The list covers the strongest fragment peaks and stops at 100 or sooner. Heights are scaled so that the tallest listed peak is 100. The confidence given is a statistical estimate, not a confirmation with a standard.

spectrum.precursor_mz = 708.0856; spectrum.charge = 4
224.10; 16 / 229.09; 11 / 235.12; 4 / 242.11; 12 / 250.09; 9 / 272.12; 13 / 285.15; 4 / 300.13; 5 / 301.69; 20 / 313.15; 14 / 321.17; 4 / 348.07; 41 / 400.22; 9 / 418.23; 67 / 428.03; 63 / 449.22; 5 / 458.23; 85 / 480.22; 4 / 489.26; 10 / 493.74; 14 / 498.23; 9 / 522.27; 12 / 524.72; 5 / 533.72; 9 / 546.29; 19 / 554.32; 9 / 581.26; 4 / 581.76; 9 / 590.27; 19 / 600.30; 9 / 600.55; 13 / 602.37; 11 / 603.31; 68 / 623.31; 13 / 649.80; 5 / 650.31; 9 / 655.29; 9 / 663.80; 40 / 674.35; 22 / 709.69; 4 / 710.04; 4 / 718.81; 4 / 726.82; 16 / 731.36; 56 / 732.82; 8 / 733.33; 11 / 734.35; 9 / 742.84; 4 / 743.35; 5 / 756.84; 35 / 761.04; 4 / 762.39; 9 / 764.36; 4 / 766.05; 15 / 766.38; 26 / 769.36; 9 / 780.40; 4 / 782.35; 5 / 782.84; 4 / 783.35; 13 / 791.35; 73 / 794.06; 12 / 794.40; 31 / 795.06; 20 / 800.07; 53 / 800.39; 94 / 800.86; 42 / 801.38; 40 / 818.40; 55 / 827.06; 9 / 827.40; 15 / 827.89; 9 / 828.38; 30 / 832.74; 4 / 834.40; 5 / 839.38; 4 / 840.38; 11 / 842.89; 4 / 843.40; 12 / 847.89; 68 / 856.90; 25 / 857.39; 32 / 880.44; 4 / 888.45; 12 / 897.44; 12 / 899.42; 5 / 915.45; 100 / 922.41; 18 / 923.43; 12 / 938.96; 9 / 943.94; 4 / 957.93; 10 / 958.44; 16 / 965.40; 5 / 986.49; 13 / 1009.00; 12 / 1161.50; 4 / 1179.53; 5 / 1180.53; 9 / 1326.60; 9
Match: NNAGGHYNHTLFWSLMAPSGAGGAPSSK (prob. 99%)
Elemental formula: C124H181N37O38S; Calculated monoisotopic mass: 2828.3089 Da; Explained intensity: 61%; Bond coverage: 18 of 27; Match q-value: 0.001; Precursor neutral mass: 2828.313 Da; Order not shown by the fragments: G4-H9, S14-L15, S26-K28
Marked peaks: 224.10 -> int PSG-H2O, 229.09 -> b2, 242.11 -> int PSG, 272.12 -> int PSS, 300.13 -> b3, 313.15 -> int APSG, 321.17 -> y3, 400.22 -> y4-H2O, 418.23 -> y4, 449.22 -> y11-H2O(2+), 458.23 -> y11(2+), 489.26 -> y5, 493.74 -> y12(2+), 524.72 -> b10-H2O(2+), 533.72 -> b10(2+), 546.29 -> y6, 581.26 -> b11-H2O(2+), 581.76 -> b11-NH3(2+), 590.27 -> b11(2+), 603.31 -> y7, 655.29 -> b12-NH3(2+), 663.80 -> b12(2+), 674.35 -> y8, 731.36 -> y9, 756.84 -> b13(2+), 791.35 -> b14-H2O(2+), 800.39 -> y10-H2O, 801.38 -> y10-NH3, 818.40 -> y10, 847.89 -> b15-H2O(2+), 856.90 -> b15(2+), 857.39 -> b15(2+) 13C, 897.44 -> y11-H2O, 915.45 -> y11, 922.41 -> b16(2+), 957.93 -> b17(2+), 958.44 -> b17(2+) 13C, 965.40 -> b9, 986.49 -> y12, 1179.53 -> b11, 1326.60 -> b12

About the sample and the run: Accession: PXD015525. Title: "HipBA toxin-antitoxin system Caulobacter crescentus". Source organism: Caulobacter vibrioides NA1000. Cells lysed by pressure disruption, TCA/acetone protein precipitation, Lys-C/trypsin digestion, SCX fractionation, Fe-IMAC phosphopeptide enrichment; nano-LC C18 reversed phase, Q Exactive data-dependent MS/MS, positive mode. Conditions of this sample: strain: NA1000; material: cells; genotype: wild type; time: exponential phase; medium: PYE; extract: SCX fraction, IMAC phosphopeptide enrichment. Proteolysis: trypsin. Spectra were recorded on Q Exactive using HCD fragmentation.